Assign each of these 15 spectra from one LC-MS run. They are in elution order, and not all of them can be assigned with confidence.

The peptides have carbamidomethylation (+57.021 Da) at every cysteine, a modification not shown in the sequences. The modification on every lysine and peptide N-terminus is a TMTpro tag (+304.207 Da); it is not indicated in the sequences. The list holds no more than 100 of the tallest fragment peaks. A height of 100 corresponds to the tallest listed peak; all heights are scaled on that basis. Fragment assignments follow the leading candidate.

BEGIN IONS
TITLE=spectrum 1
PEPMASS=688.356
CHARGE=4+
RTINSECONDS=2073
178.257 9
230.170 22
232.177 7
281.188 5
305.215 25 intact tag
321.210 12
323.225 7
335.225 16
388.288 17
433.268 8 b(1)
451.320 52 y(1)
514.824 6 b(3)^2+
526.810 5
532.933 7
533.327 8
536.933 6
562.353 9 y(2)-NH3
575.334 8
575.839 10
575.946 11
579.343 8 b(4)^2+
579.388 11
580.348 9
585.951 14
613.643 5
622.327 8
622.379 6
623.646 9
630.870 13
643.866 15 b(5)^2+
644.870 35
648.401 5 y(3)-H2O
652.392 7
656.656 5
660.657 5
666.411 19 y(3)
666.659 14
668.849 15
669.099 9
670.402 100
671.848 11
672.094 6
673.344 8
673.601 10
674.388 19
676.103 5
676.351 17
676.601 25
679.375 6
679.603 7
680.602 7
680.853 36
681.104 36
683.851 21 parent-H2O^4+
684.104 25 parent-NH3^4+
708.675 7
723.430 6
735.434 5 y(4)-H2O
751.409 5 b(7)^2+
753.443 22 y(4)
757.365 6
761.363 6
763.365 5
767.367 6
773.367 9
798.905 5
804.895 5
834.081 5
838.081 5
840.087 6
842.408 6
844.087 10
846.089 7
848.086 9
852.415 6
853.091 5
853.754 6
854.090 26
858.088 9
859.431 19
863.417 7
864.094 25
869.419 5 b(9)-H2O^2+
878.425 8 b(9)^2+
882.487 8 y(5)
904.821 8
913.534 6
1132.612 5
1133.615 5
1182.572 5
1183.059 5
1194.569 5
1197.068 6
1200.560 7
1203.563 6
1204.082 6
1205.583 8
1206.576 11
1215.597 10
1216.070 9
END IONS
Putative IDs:
* QKYEESQSELESSQK and a calcium ion in place of two protons (+37.947 Da), position not fixed by the fragments [0.90]

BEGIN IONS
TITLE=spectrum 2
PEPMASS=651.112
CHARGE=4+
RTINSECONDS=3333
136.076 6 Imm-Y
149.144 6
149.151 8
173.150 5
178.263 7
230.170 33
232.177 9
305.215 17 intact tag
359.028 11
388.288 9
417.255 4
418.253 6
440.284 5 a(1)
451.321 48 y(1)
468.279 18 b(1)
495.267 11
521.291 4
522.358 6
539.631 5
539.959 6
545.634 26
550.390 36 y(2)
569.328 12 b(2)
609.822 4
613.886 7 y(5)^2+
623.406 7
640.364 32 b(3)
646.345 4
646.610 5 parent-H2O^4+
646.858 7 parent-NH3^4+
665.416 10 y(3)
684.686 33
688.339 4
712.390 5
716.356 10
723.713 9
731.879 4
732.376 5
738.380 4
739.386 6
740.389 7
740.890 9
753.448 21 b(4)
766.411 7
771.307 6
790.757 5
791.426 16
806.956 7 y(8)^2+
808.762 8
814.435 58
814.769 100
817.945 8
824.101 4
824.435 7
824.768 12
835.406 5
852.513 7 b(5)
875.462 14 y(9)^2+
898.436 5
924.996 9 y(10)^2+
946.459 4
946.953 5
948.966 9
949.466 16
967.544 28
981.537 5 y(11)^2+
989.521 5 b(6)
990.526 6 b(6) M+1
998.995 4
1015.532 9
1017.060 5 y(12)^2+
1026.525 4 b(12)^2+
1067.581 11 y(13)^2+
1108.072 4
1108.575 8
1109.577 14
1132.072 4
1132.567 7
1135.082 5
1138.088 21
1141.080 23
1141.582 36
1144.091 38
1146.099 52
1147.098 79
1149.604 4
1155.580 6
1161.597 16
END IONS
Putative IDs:
* YTALVDQEEKEDVK and a sodium ion in place of a proton (+21.982 Da), position not fixed by the fragments [0.90]
Source protein: ATP synthase peripheral stalk subunit d, mitochondrial (Atp5pd, Q9DCX2)

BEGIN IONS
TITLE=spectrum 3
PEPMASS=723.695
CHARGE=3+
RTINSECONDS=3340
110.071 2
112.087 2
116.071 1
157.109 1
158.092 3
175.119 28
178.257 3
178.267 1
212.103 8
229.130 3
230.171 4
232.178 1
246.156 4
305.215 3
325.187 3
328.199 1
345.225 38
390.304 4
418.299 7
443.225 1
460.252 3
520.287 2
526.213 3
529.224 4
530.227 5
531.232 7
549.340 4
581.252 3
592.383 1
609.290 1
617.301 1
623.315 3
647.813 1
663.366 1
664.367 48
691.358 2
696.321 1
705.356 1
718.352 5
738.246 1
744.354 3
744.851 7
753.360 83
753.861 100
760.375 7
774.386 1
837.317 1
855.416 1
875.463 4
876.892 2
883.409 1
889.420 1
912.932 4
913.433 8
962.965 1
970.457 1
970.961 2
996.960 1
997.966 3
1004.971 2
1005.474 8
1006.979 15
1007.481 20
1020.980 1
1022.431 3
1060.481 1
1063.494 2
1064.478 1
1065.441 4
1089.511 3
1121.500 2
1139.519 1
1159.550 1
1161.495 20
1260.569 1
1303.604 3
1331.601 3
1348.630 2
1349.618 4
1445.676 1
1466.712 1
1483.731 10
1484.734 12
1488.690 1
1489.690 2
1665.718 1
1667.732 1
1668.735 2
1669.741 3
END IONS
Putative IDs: no reliable match

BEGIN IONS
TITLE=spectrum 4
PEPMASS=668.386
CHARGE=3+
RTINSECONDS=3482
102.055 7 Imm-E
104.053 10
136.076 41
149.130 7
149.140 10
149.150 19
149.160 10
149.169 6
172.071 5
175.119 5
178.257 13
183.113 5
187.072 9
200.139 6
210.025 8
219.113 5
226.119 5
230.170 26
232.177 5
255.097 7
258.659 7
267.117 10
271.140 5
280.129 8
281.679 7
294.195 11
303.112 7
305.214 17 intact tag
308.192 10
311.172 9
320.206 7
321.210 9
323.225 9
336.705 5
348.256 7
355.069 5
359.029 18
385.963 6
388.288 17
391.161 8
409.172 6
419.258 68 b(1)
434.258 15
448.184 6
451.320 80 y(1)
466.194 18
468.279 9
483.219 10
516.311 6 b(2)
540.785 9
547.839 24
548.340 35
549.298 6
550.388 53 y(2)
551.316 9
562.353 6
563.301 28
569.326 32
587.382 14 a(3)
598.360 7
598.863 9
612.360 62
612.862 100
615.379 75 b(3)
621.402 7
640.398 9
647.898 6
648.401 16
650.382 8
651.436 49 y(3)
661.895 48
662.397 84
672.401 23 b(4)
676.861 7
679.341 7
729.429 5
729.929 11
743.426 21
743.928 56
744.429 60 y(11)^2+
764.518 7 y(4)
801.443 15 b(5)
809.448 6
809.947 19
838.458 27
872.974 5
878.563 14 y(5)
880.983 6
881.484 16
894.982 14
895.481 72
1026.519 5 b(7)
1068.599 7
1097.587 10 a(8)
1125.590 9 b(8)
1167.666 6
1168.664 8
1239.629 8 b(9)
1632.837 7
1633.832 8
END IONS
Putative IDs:
* NPVGED(-18.01)QVNLTVK [0.85]
PTMs: dehydration on D6 | Elemental formula: C76[13C]14H149N19[15N]4O27 | Source protein: Myosin-binding protein C, cardiac-type (Mybpc3, O70468)

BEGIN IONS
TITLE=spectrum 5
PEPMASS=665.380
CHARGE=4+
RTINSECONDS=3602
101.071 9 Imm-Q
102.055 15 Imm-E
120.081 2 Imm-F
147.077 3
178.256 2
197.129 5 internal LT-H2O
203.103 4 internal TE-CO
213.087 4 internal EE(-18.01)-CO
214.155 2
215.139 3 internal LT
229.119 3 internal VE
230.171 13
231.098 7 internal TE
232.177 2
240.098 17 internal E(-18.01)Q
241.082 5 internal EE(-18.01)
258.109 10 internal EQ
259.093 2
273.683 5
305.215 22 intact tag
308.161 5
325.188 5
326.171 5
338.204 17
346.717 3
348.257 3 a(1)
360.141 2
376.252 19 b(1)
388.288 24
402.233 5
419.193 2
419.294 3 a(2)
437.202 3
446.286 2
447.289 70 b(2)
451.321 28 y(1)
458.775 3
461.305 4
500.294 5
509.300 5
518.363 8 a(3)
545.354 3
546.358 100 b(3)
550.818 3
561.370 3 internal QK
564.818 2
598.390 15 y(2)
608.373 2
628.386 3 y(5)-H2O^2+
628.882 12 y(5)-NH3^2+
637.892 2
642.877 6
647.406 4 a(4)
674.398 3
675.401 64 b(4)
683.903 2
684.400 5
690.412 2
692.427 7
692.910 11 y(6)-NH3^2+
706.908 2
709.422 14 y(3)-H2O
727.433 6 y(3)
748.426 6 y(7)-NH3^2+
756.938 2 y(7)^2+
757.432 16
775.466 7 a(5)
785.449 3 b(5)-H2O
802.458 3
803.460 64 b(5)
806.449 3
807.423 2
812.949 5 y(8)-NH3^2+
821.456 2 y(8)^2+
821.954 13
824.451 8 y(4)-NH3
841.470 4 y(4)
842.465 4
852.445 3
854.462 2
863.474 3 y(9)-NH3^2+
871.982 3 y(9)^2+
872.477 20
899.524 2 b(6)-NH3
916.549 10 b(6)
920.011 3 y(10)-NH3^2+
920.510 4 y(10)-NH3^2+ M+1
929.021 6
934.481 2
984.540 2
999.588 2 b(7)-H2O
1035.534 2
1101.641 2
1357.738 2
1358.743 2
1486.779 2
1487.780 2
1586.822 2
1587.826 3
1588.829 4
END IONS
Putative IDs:
* AAVEQLTEE(-18.01)QKNEFK [0.50]
* AAVEQLTE(-18.01)EQKNEFK [0.20]
* AAVEQLTEEQKNE(-18.01)FK [0.10]
The fragments leave the site open.

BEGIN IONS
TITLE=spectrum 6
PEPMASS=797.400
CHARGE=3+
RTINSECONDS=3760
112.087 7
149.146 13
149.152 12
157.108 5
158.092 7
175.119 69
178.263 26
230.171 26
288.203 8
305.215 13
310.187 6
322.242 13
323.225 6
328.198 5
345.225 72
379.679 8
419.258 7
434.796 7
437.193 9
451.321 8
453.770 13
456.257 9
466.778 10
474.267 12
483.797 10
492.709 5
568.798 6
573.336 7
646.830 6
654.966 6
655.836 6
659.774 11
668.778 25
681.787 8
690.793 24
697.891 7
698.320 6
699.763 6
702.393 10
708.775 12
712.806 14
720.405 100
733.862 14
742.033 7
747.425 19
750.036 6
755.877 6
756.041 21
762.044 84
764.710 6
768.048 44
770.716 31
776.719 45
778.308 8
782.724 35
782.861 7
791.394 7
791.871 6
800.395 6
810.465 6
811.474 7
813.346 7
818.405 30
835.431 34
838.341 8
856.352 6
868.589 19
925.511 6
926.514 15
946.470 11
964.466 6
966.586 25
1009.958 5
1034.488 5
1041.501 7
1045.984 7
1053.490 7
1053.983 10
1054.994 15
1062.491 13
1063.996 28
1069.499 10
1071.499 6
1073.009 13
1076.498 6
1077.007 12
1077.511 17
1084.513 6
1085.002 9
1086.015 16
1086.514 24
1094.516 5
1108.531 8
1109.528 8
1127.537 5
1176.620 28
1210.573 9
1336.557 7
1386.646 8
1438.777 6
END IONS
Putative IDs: unknown

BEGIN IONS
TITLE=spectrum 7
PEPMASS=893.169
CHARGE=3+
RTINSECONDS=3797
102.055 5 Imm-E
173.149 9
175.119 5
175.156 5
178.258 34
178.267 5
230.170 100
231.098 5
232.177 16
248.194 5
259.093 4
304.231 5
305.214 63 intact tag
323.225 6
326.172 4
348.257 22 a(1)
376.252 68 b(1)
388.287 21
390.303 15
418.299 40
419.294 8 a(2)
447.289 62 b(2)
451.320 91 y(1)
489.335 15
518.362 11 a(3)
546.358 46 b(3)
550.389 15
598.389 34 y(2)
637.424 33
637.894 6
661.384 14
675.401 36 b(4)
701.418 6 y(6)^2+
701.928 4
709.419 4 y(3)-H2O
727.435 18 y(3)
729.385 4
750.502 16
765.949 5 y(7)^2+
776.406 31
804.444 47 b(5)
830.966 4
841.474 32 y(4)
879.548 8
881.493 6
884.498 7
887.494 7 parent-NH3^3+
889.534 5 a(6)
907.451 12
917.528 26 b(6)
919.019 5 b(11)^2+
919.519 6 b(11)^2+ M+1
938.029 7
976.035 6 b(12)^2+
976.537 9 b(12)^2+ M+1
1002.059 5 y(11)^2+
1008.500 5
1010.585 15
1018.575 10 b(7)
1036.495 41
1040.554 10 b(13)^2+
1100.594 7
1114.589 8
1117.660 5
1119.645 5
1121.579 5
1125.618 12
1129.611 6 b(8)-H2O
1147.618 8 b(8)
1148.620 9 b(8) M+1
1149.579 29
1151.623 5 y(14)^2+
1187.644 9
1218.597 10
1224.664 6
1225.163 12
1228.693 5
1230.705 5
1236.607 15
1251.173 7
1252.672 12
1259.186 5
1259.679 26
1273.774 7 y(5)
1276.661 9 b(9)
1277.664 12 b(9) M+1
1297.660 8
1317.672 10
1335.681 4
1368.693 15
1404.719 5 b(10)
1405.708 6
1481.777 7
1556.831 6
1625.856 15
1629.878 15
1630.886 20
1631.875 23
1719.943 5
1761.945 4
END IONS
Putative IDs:
* AAVEQ(+0.98)LTEEQKNEFK [0.99]
PTMs: deamidation on Q5 | Elemental formula: C100[13C]21H196N22[15N]6O38 | Source protein: Troponin C, slow skeletal and cardiac muscles (Tnnc1, P19123)

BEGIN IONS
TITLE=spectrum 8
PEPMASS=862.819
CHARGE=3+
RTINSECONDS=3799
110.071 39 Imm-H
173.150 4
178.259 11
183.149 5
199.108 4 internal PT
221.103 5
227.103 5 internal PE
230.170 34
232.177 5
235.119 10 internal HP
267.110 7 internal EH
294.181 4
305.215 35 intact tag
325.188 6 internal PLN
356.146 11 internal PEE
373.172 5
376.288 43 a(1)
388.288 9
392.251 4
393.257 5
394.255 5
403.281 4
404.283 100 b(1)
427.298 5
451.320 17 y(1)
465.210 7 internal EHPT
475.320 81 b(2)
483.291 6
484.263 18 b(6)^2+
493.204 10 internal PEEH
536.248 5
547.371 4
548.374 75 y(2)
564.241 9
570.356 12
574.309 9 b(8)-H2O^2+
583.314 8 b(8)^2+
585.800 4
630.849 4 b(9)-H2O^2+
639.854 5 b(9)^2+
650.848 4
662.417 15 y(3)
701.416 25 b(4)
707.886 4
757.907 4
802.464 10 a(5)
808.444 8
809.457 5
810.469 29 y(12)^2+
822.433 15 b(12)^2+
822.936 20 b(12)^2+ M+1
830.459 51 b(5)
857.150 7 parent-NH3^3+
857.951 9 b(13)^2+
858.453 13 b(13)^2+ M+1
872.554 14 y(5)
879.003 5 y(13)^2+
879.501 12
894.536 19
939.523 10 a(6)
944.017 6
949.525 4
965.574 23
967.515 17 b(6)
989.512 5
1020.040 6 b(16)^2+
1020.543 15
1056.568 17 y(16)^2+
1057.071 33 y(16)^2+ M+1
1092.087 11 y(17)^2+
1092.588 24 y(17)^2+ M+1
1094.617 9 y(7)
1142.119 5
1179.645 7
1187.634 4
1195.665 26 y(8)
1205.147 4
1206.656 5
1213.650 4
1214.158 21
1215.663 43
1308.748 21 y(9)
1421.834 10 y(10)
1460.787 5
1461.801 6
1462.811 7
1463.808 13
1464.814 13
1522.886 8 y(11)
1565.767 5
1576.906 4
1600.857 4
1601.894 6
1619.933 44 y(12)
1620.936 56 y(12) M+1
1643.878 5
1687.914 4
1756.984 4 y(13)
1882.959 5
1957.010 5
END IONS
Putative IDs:
* VAPEEHPTLLTEAPLNPK with a sodium ion in place of a proton (+21.982 Da); the site is not settled [0.90]

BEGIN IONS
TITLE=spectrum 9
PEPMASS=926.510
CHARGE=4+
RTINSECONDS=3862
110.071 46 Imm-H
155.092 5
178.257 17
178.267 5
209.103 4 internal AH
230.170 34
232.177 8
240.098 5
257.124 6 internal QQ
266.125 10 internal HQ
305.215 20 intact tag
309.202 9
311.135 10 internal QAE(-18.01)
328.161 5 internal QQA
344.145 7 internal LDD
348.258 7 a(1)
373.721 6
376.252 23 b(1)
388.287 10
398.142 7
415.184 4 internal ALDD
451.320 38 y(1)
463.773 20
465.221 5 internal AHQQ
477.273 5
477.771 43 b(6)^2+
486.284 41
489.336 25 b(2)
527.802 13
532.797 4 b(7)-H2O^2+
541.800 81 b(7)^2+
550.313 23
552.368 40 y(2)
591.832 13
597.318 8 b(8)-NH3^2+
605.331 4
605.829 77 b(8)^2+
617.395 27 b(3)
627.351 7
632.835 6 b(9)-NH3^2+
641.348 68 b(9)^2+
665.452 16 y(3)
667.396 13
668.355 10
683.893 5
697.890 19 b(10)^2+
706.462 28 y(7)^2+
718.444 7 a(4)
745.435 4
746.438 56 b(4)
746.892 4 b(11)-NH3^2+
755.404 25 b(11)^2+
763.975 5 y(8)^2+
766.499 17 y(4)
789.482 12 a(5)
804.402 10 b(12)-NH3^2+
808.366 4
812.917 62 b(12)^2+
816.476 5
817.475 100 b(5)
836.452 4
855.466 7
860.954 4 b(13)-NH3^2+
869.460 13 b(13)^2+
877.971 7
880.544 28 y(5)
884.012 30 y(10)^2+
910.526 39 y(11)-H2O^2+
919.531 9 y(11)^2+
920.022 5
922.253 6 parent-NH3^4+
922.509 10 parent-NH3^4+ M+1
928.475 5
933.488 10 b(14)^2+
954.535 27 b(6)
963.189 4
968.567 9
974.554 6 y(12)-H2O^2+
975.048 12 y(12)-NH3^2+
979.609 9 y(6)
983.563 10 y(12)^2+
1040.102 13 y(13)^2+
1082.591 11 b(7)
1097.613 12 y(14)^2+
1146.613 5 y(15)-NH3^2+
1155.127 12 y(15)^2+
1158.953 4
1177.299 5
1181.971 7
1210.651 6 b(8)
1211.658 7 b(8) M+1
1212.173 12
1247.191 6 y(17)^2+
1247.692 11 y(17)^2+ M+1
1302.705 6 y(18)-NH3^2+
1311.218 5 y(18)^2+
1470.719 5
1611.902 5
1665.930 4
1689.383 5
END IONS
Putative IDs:
* ALQEAHQQALDDLQAE(-18.01)EDKVNTLTK [0.40]
* ALQEAHQQALDDLQAEE(-18.01)DKVNTLTK [0.40]
* ALQEAHQQALDDLQAEED(-18.01)KVNTLTK [0.10]
The fragments leave the site open.

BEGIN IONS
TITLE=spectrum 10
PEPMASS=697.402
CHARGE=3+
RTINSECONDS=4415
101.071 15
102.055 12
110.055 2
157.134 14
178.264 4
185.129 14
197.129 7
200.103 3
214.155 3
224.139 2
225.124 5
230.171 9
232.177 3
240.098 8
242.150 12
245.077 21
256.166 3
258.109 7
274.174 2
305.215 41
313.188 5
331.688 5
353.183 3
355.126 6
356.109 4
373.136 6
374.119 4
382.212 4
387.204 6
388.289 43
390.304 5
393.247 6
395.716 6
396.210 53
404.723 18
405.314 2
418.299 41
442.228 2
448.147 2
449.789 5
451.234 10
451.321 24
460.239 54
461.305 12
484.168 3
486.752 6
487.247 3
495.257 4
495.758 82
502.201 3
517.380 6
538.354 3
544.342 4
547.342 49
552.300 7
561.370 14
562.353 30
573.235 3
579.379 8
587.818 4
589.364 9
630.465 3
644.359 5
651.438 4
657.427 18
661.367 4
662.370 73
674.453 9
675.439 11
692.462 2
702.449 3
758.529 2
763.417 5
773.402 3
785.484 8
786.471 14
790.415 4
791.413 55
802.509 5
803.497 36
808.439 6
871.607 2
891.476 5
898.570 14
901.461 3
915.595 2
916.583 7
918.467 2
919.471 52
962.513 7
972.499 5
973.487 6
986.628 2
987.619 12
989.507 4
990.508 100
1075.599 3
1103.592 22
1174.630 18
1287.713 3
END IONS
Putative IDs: unidentified

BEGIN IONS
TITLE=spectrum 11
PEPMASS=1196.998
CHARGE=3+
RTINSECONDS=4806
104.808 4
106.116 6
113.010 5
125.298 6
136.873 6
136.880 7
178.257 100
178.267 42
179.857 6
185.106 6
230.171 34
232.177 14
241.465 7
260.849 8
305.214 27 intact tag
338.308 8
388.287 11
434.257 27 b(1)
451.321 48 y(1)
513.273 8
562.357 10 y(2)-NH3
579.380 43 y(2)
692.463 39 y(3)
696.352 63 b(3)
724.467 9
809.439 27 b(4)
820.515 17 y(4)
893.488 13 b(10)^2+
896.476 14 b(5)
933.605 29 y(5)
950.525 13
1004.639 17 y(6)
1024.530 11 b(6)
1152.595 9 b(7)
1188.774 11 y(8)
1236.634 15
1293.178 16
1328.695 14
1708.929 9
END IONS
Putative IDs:
* EFDISQQNSKIEDEQALALQLQK with an M+1 precursor [0.40]
* EFDISQQNSKIEDEQ(+0.98)ALALQLQK [0.25]
* EFDISQQN(+0.98)SKIEDEQALALQLQK [0.20]
Source protein: Myosin-6 (Myh6, Q02566)

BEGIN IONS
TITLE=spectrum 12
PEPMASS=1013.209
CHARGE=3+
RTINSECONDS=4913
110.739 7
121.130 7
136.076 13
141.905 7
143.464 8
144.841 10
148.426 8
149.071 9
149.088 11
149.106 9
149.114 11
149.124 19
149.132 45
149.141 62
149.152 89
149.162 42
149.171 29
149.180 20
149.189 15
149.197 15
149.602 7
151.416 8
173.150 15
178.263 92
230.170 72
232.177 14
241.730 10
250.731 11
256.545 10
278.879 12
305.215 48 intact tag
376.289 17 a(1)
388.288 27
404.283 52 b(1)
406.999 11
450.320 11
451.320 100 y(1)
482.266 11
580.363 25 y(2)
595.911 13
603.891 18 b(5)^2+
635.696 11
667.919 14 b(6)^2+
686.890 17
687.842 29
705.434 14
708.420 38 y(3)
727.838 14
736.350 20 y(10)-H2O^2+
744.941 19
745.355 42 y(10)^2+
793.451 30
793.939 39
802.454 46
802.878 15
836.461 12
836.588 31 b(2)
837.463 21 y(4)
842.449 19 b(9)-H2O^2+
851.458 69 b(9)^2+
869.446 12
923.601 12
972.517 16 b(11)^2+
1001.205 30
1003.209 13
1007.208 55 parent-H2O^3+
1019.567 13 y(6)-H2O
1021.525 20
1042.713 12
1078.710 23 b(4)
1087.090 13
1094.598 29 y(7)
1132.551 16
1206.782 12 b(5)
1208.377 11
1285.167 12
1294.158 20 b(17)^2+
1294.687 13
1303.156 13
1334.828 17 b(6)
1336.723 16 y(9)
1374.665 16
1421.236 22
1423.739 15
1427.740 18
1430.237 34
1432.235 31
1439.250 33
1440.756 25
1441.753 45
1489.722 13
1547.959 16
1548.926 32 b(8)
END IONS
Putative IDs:
* VKLEQQVDDLEGSLEQEK plus a calcium ion in place of two protons (+37.947 Da), site not determined [0.90]

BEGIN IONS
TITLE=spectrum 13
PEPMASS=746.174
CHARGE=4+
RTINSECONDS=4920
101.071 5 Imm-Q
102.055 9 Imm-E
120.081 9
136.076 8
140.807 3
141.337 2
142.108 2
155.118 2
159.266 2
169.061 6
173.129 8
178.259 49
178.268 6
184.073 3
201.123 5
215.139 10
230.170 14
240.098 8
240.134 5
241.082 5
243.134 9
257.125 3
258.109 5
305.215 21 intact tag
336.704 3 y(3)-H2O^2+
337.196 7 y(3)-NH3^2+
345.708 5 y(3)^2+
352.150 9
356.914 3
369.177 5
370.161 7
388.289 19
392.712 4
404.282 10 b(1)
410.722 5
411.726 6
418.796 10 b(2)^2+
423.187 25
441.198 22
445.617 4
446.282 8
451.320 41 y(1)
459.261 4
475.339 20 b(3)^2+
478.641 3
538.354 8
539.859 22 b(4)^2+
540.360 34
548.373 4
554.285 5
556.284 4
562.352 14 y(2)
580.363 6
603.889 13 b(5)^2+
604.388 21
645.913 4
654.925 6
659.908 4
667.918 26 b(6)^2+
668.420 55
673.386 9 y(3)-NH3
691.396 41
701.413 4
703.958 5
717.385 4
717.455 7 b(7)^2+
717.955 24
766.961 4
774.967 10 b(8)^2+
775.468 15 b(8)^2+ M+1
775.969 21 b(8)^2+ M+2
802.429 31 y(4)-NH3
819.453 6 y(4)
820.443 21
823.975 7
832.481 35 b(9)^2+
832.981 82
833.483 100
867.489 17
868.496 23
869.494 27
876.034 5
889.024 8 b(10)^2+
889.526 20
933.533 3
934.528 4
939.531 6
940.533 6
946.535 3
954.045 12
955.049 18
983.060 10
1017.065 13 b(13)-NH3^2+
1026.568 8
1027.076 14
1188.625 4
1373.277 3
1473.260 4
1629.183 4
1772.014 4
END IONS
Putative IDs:
* VKLEQQVDDLEGSLEQE(-18.01)K [0.40]
* VKLEQQVDDLEGSLE(-18.01)QEK [0.25]
* VKLEQQVDDLEGS(-18.01)LEQEK [0.10]
* VKLEQQVDDLE(-18.01)GSLEQEK [0.10]
The fragments leave the site open.

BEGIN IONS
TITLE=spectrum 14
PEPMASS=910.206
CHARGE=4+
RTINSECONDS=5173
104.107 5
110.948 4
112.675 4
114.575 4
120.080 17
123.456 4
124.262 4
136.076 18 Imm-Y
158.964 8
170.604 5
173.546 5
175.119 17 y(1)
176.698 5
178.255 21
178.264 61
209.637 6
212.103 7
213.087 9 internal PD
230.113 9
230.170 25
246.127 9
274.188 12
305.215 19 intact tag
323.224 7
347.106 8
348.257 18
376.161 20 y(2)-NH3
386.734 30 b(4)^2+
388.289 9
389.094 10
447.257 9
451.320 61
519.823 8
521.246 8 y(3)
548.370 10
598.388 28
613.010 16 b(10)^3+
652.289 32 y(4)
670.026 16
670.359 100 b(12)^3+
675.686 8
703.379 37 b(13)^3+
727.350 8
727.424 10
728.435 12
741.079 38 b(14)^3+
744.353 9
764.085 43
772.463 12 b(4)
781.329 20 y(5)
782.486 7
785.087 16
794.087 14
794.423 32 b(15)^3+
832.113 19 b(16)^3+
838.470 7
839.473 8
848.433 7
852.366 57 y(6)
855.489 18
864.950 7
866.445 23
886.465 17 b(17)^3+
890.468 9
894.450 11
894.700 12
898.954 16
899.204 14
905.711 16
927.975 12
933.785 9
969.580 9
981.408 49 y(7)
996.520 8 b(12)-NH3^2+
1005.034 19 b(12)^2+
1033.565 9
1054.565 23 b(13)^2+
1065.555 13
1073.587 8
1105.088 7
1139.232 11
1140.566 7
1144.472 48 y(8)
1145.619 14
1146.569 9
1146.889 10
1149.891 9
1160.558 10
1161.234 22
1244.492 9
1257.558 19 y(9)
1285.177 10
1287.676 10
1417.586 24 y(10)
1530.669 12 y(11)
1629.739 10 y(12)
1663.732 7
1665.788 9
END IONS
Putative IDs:
* RVPDITECKEGDVLCIYEAEMQW(+31.99)R [0.90]
PTMs: dioxidation on W23 | Elemental formula: C144[13C]14H251N37[15N]4O50S3 | Source protein: NADH dehydrogenase [ubiquinone] 1 beta subcomplex subunit 10 (Ndufb10, Q9DCS9)

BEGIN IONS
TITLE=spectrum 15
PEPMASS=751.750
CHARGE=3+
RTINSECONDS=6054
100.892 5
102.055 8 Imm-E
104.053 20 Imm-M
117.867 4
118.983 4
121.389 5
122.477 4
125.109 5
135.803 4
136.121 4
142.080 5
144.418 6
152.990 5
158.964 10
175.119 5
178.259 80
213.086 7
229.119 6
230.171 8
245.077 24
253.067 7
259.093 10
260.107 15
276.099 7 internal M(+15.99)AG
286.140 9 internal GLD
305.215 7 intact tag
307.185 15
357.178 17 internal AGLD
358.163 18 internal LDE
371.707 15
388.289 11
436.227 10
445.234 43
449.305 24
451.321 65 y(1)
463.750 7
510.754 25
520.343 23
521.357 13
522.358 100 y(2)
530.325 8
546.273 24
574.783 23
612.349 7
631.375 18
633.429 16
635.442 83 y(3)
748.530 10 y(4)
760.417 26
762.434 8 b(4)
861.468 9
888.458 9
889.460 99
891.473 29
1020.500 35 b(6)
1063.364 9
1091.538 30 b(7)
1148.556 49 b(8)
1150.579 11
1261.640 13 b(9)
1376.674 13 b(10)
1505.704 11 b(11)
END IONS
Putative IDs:
* NLTEE(-18.01)M(+15.99)AGLDEIIAK [0.85]
PTMs: dehydration on E5 and oxidation on M6 | Elemental formula: C86[13C]14H167N19[15N]4O32S | Source protein: Myosin-6 (Myh6, Q02566)

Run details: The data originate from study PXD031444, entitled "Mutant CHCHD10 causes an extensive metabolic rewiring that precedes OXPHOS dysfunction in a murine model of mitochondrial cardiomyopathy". The sample comes from Mus musculus. The sample: material: heart. The sample was digested using trypsin. Instrument: Orbitrap Fusion Lumos, HCD.